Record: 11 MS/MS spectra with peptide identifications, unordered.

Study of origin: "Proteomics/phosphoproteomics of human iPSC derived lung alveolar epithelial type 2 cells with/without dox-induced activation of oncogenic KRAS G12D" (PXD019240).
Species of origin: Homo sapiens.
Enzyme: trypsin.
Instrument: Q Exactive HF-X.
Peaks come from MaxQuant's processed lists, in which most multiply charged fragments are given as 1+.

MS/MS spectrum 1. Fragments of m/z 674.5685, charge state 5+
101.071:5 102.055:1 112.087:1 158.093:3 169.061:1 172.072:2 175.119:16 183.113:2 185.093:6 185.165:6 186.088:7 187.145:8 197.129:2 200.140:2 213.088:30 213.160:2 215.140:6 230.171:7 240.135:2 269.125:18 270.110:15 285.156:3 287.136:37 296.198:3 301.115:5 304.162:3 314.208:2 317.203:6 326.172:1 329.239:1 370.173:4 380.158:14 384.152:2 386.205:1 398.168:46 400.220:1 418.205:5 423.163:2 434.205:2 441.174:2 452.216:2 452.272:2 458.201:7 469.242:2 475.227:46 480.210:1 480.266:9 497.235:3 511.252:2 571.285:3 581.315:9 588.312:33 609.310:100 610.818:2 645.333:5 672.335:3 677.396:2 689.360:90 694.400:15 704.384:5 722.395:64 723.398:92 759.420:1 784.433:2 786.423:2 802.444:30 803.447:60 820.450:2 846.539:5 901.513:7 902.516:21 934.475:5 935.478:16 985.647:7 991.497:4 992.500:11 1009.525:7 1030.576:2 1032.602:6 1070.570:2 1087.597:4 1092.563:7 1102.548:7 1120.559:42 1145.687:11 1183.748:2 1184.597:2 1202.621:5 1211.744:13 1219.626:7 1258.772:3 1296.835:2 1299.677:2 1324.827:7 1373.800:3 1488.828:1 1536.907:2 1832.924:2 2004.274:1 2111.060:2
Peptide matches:
1. [+229.1629]-VLGEK[+229.1629]PELPDGGDDDDIIADISNRK[+229.1629] (confidence 90%)
Theoretical neutral mass: 3367.8080 Da
Precursor error: -0.5 ppm
Stretches of unproven order: L2-K5, P6-E7, P9-D10, G11-D14, A19-D20, I21-K25
Peak annotations: imm. E = 102.055, imm. R-NH3 = 112.087, tag ion = 230.171, b1 = 329.239, y5 = 846.539, b5 = 985.647, y7 = 1032.602, y8 = 1145.687, a7 = 1183.748, b7 = 1211.744, y9 = 1258.772, a8 = 1296.835, b8 = 1324.827, y10 = 1373.800, y11 = 1488.828, b10 = 1536.907, y15 = 1832.924, b16 = 2111.060

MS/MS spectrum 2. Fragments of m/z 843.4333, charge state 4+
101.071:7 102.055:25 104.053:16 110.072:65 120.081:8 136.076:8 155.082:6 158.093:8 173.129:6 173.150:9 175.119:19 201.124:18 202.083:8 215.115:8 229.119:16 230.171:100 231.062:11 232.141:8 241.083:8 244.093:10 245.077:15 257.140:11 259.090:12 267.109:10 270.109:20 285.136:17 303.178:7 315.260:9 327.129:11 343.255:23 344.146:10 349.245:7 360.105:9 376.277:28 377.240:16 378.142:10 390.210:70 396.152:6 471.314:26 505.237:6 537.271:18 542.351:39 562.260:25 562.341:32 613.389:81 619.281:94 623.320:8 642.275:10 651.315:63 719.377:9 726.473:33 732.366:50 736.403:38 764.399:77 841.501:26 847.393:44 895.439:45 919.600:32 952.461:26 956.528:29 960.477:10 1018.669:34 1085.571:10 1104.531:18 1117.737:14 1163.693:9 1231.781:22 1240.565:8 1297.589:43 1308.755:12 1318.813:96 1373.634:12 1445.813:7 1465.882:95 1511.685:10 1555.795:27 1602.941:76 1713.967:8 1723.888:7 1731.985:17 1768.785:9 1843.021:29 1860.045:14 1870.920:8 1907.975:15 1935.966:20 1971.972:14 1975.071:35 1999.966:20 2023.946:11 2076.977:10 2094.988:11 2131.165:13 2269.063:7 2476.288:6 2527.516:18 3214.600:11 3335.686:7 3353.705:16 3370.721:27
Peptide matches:
1. [+229.1629]-FC[+57.0215]NIMGSSNGVDQEHFSNVVK[+229.1629]GEK[+229.1629] (confidence 99%)
Theoretical neutral mass: 3369.7054 Da
Precursor error: -0.4 ppm
Stretches of unproven order: S7-N9, G22-E23
Peak annotations: imm. Q = 101.071, imm. E = 102.055, imm. M = 104.053, imm. H = 110.072, imm. F = 120.081, SN internal = 202.083, tag ion = 230.171, DQ internal = 244.093, HF-CO internal = 257.140, EH internal = 267.109, HF internal = 285.136, a1 = 349.245, y1 = 376.277, b1 = 377.240, b2 = 537.271, y3 = 562.341, a3 = 623.320, b3 = 651.315, a4 = 736.403, b4 = 764.399, b5 = 895.439, y4 = 919.600, b6 = 952.461, y5 = 1018.669, y6 = 1117.737, y7 = 1231.781, b9 = 1240.565, b10 = 1297.589, y8 = 1318.813, y9 = 1465.882, b12 = 1511.685, y10 = 1602.941, y11-H2O = 1713.967, y11 = 1731.985, b14 = 1768.785, y12-NH3 = 1843.021, y12 = 1860.045, y13 = 1975.071, y15 = 2131.165, y19 = 2476.288, precursor = 3370.721

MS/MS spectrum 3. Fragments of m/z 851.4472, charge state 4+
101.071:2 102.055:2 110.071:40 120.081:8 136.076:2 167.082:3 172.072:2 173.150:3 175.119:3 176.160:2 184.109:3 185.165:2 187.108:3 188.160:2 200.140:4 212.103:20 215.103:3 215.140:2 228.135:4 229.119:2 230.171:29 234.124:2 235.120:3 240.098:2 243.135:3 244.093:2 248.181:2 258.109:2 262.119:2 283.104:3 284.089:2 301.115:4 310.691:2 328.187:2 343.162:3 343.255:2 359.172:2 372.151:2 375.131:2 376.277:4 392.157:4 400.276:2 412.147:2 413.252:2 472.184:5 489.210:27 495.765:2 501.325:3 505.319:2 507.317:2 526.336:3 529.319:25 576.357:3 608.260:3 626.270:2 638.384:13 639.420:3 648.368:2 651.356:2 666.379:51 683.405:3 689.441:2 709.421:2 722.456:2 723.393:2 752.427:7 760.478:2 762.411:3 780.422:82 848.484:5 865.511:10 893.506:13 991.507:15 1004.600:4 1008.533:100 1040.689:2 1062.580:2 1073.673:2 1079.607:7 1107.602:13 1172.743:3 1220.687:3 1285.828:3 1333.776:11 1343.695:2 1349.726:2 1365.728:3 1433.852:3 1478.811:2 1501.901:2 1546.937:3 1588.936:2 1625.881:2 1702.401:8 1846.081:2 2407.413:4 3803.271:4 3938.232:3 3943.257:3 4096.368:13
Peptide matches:
1. [+229.1629]-LK[+229.1629]ASSQVLSESPSQDSLDAFMSEMK[+229.1629] (confidence 90%)
Theoretical neutral mass: 3401.7667 Da
Precursor error: -2.1 ppm
Stretches of unproven order: K2-Q6, S9-E10, P12-M21, S22-E23
Peak annotations: imm. Q = 101.071, imm. E = 102.055, imm. F = 120.081, tag ion = 230.171, b1 = 343.255, y1 = 376.277, y2 = 507.317, y4 = 723.393, b6 = 1073.673, b7 = 1172.743, b8 = 1285.828, b10 = 1501.901, b11 = 1588.936

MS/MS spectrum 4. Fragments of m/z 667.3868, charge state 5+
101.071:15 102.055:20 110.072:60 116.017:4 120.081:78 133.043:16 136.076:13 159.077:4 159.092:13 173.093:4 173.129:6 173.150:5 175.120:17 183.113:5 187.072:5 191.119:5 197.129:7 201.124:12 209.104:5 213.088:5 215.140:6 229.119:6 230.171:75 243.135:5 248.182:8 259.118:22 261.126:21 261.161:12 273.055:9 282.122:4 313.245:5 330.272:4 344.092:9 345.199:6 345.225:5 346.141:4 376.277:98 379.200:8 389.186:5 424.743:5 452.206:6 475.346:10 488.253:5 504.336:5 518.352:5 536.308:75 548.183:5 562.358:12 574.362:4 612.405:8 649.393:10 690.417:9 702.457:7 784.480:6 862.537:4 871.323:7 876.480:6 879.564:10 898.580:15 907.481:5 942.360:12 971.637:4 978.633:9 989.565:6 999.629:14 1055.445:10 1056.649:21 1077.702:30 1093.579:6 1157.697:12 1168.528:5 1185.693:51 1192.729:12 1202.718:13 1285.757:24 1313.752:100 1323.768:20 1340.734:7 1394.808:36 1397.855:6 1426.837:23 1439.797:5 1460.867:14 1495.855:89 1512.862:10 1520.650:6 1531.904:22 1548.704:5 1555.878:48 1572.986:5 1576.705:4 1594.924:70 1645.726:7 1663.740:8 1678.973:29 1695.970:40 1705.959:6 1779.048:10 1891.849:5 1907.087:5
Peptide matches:
1. [+229.1629]-DK[+229.1629]PVTGEQIEVFANK[+229.1629]LGEQWK[+229.1629] (confidence 99%)
Theoretical neutral mass: 3331.8952 Da
Precursor error: +0.7 ppm
Stretches of unproven order: P3-V4, N14-K15, G17-E18
Peak annotations: imm. Q = 101.071, imm. E = 102.055, imm. F = 120.081, imm. W = 159.092, tag ion = 230.171, b1 = 345.199, y1 = 376.277, y2 = 562.358, y3 = 690.417, b2 = 702.457, y5 = 876.480, b4 = 898.580, a5 = 971.637, y6 = 989.565, b5 = 999.629, b6 = 1056.649, a7 = 1157.697, b7 = 1185.693, a8 = 1285.757, b8 = 1313.752, b9 = 1426.837, y8 = 1460.867, y9 = 1531.904, b10 = 1555.878, y10 = 1678.973, y12 = 1907.087

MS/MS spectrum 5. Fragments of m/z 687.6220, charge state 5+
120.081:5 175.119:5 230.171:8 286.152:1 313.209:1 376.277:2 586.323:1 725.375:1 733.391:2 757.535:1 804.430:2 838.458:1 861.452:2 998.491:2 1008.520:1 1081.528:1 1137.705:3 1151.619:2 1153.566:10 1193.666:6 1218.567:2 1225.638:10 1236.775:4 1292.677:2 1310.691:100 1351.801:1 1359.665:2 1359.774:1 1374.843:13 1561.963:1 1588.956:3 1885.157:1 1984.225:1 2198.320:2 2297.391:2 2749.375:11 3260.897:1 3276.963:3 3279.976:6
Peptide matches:
1. [+229.1629]-IGK[+229.1629]PAPDFK[+229.1629]ATAVVDGAFK[+229.1629]EVK[+229.1629] (confidence 90%)
Theoretical neutral mass: 3433.0723 Da
Precursor error: +0.4 ppm
Stretches of unproven order: I1-K3, P4-D7, F8-A12, G16-V21
Peak annotations: imm. F = 120.081, tag ion = 230.171, y1 = 376.277, b3 = 757.535, b7 = 1137.705, y7 = 1236.775, y8 = 1351.801, b12 = 1885.157, b13 = 1984.225, b15 = 2198.320, y15 = 2297.391

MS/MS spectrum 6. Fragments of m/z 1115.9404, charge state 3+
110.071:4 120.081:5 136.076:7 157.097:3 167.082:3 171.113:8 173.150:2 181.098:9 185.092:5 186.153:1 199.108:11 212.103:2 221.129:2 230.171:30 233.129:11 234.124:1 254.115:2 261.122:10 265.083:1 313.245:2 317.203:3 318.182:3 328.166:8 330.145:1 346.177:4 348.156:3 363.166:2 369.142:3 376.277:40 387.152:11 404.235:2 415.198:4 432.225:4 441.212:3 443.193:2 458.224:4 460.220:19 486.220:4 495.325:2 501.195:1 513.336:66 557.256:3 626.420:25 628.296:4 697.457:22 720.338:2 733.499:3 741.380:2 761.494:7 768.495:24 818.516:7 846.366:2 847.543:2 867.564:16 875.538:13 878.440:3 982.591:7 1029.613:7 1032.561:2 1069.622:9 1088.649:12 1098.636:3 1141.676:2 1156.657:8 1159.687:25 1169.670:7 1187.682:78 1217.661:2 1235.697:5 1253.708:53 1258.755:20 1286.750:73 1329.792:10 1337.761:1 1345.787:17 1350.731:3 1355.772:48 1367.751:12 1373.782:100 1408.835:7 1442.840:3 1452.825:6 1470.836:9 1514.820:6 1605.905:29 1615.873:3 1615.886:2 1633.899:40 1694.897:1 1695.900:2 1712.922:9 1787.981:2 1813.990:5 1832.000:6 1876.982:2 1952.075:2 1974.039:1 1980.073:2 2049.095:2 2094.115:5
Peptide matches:
1. [+229.1629]-SSK[+229.1629]GGPGSAVSPYPTFNPSSDVAALHK[+229.1629] (confidence 99%)
Theoretical neutral mass: 3344.7973 Da
Precursor error: +0.6 ppm
Stretches of unproven order: P6-G7, S8-A9
Peak annotations: imm. H = 110.071, imm. F = 120.081, imm. Y = 136.076, SP-CO internal = 157.097, SP-H2O internal = 167.082, AV internal = 171.113, PT-H2O internal = 181.098, SP internal = 185.092, PT internal = 199.108, NP internal = 212.103, tag ion = 230.171, PY-CO internal = 233.129, PY internal = 261.122, b1 = 317.203, PTF-H2O internal = 328.166, SPY-H2O internal = 330.145, PTF internal = 346.177, SPY internal = 348.156, TFN internal = 363.166, y1 = 376.277, PSSD internal = 387.152, b2 = 404.235, PTFN internal = 460.220, PSSDV internal = 486.220, y2-H2O = 495.325, y2 = 513.336, PSSDVA internal = 557.256, y3 = 626.420, y4 = 697.457, PYPTFN internal = 720.338, a3 = 733.499, b3 = 761.494, y5 = 768.495, b4 = 818.516, a5 = 847.543, y6 = 867.564, b5 = 875.538, y7 = 982.591, b7 = 1029.613, y8 = 1069.622, b8-H2O = 1098.636, y9 = 1156.657, a9 = 1159.687, b9-H2O = 1169.670, b9 = 1187.682, y10-H2O = 1235.697, y10 = 1253.708, a10 = 1258.755, b10 = 1286.750, a11 = 1345.787, y11-NH3 = 1350.731, b11-H2O = 1355.772, y11 = 1367.751, b11 = 1373.782, a12 = 1442.840, b12-H2O = 1452.825, b12 = 1470.836, y12 = 1514.820, a13 = 1605.905, y13 = 1615.873, b13-H2O = 1615.886, b13 = 1633.899, y14-H2O = 1694.897, y14-NH3 = 1695.900, y14 = 1712.922, b15-H2O = 1813.990, b15 = 1832.000

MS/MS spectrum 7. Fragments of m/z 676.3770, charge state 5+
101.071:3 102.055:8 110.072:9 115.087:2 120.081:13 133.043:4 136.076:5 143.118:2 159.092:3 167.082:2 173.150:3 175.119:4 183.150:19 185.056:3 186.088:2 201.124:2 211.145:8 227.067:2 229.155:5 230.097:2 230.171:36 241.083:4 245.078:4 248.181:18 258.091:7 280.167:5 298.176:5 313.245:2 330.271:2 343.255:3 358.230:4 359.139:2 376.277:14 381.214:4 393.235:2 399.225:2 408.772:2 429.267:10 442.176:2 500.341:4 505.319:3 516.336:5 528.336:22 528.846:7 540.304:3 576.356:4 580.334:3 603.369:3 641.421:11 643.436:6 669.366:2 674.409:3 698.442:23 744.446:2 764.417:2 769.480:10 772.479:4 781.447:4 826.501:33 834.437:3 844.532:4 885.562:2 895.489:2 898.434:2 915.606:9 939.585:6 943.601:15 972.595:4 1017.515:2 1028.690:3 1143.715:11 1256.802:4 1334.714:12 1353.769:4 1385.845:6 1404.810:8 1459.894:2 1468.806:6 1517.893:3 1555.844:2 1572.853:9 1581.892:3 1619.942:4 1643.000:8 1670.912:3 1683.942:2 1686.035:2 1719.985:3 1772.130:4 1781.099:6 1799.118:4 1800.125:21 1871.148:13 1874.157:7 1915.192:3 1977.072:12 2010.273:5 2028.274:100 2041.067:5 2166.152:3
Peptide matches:
1. [+229.1629]-QAVLGAGLPISTPC[+57.0215]TTINK[+229.1629]VC[+57.0215]ASGM[+15.9949]K[+229.1629] (confidence 99%)
Theoretical neutral mass: 3376.8489 Da
Precursor error: -0.1 ppm
Stretches of unproven order: P9-T12, P13-T16, N18-V20, C21-S23, G24-M25
Peak annotations: imm. Q = 101.071, imm. C(cam) = 133.043, GAG internal = 186.088, tag ion = 230.171, PIS-H2O internal = 280.167, PIS internal = 298.176, b1 = 358.230, TPC[+57.0215] internal = 359.139, y1 = 376.277, PIST internal = 399.225, b2 = 429.267, a3 = 500.341, y3-CH4SO = 516.336, b3 = 528.336, y3 = 580.334, y4-CH4SO = 603.369, b4 = 641.421, y8-NH3^2 = 669.366, y5-CH4SO = 674.409, b5 = 698.442, b6 = 769.480, b7 = 826.501, y6-CH4SO = 834.437, y6 = 898.434, b8 = 939.585, y9-CH4SO = 1404.810, y9 = 1468.806, y10-CH4SO = 1517.893, y10 = 1581.892, y12-CH4SO = 1719.985, y14-CH4SO = 1977.072, y14 = 2041.067

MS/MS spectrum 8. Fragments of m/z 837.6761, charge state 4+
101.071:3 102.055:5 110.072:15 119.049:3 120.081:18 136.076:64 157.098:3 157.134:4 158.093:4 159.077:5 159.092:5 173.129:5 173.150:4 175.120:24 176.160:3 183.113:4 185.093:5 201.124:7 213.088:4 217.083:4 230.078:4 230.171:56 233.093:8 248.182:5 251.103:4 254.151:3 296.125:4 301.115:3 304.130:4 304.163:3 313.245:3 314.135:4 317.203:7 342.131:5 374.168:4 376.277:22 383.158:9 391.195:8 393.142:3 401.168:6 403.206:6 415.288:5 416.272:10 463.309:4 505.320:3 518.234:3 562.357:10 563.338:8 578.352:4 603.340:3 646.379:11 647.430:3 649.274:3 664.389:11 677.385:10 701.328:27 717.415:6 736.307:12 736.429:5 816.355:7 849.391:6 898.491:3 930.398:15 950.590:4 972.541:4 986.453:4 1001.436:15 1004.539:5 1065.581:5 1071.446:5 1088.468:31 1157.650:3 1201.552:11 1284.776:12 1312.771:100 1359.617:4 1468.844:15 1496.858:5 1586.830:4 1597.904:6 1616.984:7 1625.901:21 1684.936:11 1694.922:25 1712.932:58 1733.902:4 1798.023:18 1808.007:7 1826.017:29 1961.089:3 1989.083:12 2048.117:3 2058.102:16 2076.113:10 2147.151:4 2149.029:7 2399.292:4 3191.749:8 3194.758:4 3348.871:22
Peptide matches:
1. [+229.1629]-SVFTAYGK[+229.1629]PSESIYSALSANDYFSER (confidence 99%)
Theoretical neutral mass: 3346.6763 Da
Precursor error: -0.3 ppm
Stretches of unproven order: A5-Y6, G7-K8, P9-S10, Y22-F23
Peak annotations: imm. E = 102.055, imm. F = 120.081, imm. Y = 136.076, PS-CO internal = 157.098, y1-NH3 = 158.093, SA internal = 159.077, SI-CO internal = 173.129, y1 = 175.120, SI-H2O internal = 183.113, PS internal = 185.093, SI internal = 201.124, SE internal = 217.083, ND internal = 230.078, tag ion = 230.171, YS-H2O internal = 233.093, YS internal = 251.103, PSE-H2O internal = 296.125, AND internal = 301.115, y2 = 304.163, PSE internal = 314.135, b1 = 317.203, y3-NH3 = 374.168, y3 = 391.195, NDY internal = 393.142, PSES internal = 401.168, GK[+229.1629] internal = 415.288, b2 = 416.272, b3 = 563.338, YGK[+229.1629] internal = 578.352, b4-H2O = 646.379, b4 = 664.389, y5 = 701.328, b5-H2O = 717.415, y6 = 816.355, b6 = 898.491, y7 = 930.398, y8 = 1001.436, y9-NH3 = 1071.446, y9 = 1088.468, y10 = 1201.552, a8 = 1284.776, b8 = 1312.771, y12 = 1359.617, b10 = 1496.858, a11 = 1597.904, b11 = 1625.901, a12 = 1684.936, b12-H2O = 1694.922, b12 = 1712.932, a13 = 1798.023, b13-H2O = 1808.007, b13 = 1826.017, a14 = 1961.089, b14 = 1989.083, a15 = 2048.117, b15-H2O = 2058.102, b15 = 2076.113, b16 = 2147.151

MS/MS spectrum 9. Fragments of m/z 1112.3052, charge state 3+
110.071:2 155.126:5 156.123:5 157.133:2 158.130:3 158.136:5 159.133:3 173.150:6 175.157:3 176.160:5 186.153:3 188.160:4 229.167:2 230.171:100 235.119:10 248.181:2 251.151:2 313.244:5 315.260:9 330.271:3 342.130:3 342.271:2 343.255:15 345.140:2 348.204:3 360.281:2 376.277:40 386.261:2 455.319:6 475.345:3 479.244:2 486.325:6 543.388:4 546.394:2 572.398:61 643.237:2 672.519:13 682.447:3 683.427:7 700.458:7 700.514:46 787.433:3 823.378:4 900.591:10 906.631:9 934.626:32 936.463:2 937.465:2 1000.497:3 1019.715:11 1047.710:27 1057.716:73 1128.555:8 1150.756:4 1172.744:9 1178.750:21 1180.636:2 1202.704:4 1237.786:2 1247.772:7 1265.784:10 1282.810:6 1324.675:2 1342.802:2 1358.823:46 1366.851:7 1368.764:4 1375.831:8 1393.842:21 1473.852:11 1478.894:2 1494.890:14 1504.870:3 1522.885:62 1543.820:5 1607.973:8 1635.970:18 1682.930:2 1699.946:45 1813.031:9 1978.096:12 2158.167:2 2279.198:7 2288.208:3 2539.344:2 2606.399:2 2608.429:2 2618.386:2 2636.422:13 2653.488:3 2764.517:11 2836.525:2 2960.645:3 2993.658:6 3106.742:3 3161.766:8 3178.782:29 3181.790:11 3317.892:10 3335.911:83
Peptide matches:
1. [+229.1629]-IK[+229.1629]PHLMSQELPEDWDK[+229.1629]QPVK[+229.1629] (confidence 99%)
Theoretical neutral mass: 3333.8930 Da
Precursor error: +0.2 ppm
Stretches of unproven order: P3-H4, P11-E12
Peak annotations: imm. H = 110.071, tag ion = 230.171, PH internal = 235.119, HL internal = 251.151, a1 = 315.260, PED internal = 342.130, b1 = 343.255, SQE internal = 345.140, PHL internal = 348.204, y1 = 376.277, K[+229.1629]P internal = 455.319, y2 = 475.345, PHLM internal = 479.244, K[+229.1629]Q internal = 486.325, y3 = 572.398, PEDWD internal = 643.237, a2 = 672.519, y4-H2O = 682.447, y4-NH3 = 683.427, y4 = 700.458, b2 = 700.514, WDK[+229.1629]Q internal = 787.433, a4 = 906.631, b4 = 934.626, PEDWDK[+229.1629] internal = 1000.497, a5 = 1019.715, b5 = 1047.710, y5 = 1057.716, a6 = 1150.756, y6 = 1172.744, b6 = 1178.750, a7 = 1237.786, b7-H2O = 1247.772, b7 = 1265.784, y7 = 1358.823, b8-H2O = 1375.831, b8 = 1393.842, y8 = 1473.852, a9 = 1494.890, b9-H2O = 1504.870, b9 = 1522.885, a10 = 1607.973, b10 = 1635.970, y10-NH3 = 1682.930, y10 = 1699.946, y11 = 1813.031, y15 = 2288.208

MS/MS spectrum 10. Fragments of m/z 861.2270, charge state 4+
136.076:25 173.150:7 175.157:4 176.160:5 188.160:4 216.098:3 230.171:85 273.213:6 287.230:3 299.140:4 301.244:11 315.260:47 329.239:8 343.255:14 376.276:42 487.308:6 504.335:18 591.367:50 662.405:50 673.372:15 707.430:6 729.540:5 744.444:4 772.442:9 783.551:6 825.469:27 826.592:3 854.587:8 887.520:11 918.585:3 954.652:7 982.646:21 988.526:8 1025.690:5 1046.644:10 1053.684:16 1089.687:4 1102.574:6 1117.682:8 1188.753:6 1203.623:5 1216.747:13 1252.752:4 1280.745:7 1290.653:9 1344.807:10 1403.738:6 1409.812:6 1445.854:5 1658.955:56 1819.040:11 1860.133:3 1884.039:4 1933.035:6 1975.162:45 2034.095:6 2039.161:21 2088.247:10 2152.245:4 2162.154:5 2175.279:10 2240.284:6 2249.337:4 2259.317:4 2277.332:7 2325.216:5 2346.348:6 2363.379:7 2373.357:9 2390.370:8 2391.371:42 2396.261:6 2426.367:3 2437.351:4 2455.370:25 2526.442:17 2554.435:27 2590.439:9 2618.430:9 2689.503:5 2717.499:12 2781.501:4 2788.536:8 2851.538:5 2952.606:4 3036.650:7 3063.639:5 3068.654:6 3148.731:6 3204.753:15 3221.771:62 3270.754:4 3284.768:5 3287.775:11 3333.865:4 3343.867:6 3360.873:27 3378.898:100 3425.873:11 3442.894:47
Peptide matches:
1. [+229.1629]-IM[+15.9949]K[+229.1629]AQAYQTGK[+229.1629]DISTNYYASQK[+229.1629] (confidence 99%)
Theoretical neutral mass: 3440.8785 Da
Precursor error: +0.1 ppm
Stretches of unproven order: K3-A4, G10-D12
Peak annotations: imm. Y = 136.076, tag ion = 230.171, a1 = 315.260, b1 = 343.255, y1 = 376.276, y2-NH3 = 487.308, y2 = 504.335, y3 = 591.367, y4 = 662.405, b3-CH4SO = 783.551, y5 = 825.469, b4-CH4SO = 854.587, b4 = 918.585, b5-CH4SO = 982.646, y6 = 988.526, b5 = 1046.644, b6-CH4SO = 1053.684, a6 = 1089.687, y7 = 1102.574, b6 = 1117.682, y8 = 1203.623, b7-CH4SO = 1216.747, a7 = 1252.752, b7 = 1280.745, y9 = 1290.653, b8-CH4SO = 1344.807, y10 = 1403.738, b9-CH4SO = 1445.854, b11-CH4SO = 1860.133, y13 = 1933.035, b12-CH4SO = 1975.162, y14 = 2034.095, b12 = 2039.161, b13-CH4SO = 2088.247, b13 = 2152.245, y15 = 2162.154, b14-CH4SO = 2175.279, y16 = 2325.216, b16-CH4SO = 2390.370, y17 = 2396.261, b16-NH3 = 2437.351, b19 = 2851.538, y20 = 2952.606

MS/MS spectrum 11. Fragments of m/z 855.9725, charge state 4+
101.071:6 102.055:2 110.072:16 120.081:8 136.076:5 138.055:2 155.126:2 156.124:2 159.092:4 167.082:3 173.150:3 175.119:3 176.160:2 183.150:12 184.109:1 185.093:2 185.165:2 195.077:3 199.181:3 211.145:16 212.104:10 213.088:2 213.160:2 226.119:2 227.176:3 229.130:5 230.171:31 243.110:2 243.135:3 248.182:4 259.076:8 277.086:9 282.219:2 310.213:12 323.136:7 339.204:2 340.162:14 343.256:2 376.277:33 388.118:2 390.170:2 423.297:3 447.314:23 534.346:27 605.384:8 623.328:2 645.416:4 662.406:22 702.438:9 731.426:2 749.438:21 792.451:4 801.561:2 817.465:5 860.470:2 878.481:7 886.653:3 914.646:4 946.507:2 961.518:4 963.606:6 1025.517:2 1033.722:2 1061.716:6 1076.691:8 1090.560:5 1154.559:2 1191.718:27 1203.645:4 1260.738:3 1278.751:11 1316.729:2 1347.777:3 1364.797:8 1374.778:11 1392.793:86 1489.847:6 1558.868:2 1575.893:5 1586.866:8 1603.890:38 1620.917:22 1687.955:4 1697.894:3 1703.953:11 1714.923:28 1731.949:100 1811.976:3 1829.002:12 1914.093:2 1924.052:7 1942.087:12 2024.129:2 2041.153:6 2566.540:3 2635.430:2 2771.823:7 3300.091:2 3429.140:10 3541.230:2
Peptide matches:
1. [+229.1629]-TK[+229.1629]QFIDSNPNQPLVILEM[+15.9949]ESGASAK[+229.1629] (confidence 99%)
Theoretical neutral mass: 3419.8579 Da
Precursor error: +0.9 ppm
Stretches of unproven order: T1-F4
Peak annotations: imm. Q = 101.071, imm. E = 102.055, imm. F = 120.081, PL-CO internal = 183.150, NP-CO internal = 184.109, LV-CO internal = 185.165, IL-CO internal = 199.181, PL internal = 211.145, NP internal = 212.104, LV internal = 213.160, QP internal = 226.119, IL internal = 227.176, tag ion = 230.171, NQ internal = 243.110, LE internal = 243.135, EM[+15.9949]-H2O internal = 259.076, EM[+15.9949] internal = 277.086, PLV internal = 310.213, QPL internal = 339.204, PNQ internal = 340.162, y1 = 376.277, LEM[+15.9949] internal = 390.170, PLVI internal = 423.297, y2 = 447.314, y3 = 534.346, y4 = 605.384, y5 = 662.406, y6-H2O = 731.426, y6 = 749.438, y7-H2O = 860.470, y7 = 878.481, y8-CH4SO = 961.518, b4 = 963.606, y8 = 1025.517, b5 = 1076.691, y9-CH4SO = 1090.560, y9 = 1154.559, b6 = 1191.718, y10-CH4SO = 1203.645, b7-H2O = 1260.738, b7 = 1278.751, y11-CH4SO = 1316.729, a8 = 1364.797, b8-H2O = 1374.778, b8 = 1392.793, b9 = 1489.847, a10 = 1575.893, b10-NH3 = 1586.866, b10 = 1603.890, a11 = 1703.953, b11-NH3 = 1714.923, b11 = 1731.949, b12-NH3 = 1811.976, b12 = 1829.002, a13 = 1914.093, b13 = 1942.087, b14-NH3 = 2024.129, b14 = 2041.153